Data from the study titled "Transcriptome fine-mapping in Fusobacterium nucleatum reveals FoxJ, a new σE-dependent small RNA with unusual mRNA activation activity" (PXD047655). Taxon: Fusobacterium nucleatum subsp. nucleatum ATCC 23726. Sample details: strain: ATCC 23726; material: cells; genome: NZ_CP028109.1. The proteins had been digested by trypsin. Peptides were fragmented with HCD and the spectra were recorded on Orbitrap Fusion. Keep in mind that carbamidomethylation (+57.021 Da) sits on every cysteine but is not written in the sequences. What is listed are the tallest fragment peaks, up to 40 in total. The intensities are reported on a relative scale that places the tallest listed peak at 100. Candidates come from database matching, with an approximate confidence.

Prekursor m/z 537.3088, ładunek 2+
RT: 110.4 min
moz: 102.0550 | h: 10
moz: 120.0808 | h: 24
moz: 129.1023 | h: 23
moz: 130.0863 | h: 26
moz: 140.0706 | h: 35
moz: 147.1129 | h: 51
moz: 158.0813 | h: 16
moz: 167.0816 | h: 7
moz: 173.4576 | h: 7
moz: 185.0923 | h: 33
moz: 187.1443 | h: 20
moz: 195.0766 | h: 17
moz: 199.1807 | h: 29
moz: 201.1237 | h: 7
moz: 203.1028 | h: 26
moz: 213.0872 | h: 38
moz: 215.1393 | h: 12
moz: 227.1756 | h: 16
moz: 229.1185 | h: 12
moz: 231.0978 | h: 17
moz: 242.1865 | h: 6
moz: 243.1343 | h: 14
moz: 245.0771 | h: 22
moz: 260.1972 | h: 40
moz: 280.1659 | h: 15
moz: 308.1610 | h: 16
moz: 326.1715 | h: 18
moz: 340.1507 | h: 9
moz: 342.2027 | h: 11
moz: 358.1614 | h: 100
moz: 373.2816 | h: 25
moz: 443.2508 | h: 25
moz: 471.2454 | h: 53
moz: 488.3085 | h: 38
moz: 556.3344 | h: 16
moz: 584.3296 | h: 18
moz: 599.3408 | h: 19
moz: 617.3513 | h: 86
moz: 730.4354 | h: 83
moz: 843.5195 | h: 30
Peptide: ETLLEDLIK
Probability correct: 0.99
Molecular formula: C48H84N10O17
Monoisotopic mass: 1072.6016 Da
Mass error: +1.4 ppm
Intensity explained: 79%
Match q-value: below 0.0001
Species: Fusobacterium nucleatum
Neutral mass: 1072.603 Da
Fragment annotation: 358.1614 = internal-LED | 617.3513 = y5 | 730.4354 = y6 | 471.2454 = internal-LLED | 147.1129 = y1 | 260.1972 = y2 | 488.3085 = y4 | 213.0872 = b2-H2O | 843.5195 = y7 | 199.1807 = internal-LL-CO | 203.1028 = a2 | 130.0863 = y1-NH3 | 373.2816 = y3 | 129.1023 = y1-H2O | 245.0771 = internal-ED | 187.1443 = internal-TL-CO | 599.3408 = y5-H2O | 326.1715 = b3-H2O | 231.0978 = b2 | 227.1756 = internal-LL | 243.1343 = internal-LE | 229.1185 = internal-DL | 215.1393 = internal-TL | 342.2027 = internal-DLI | 102.0550 = a1 | 340.1507 = internal-LED-H2O | 201.1237 = internal-DL-CO | 242.1865 = y2-H2O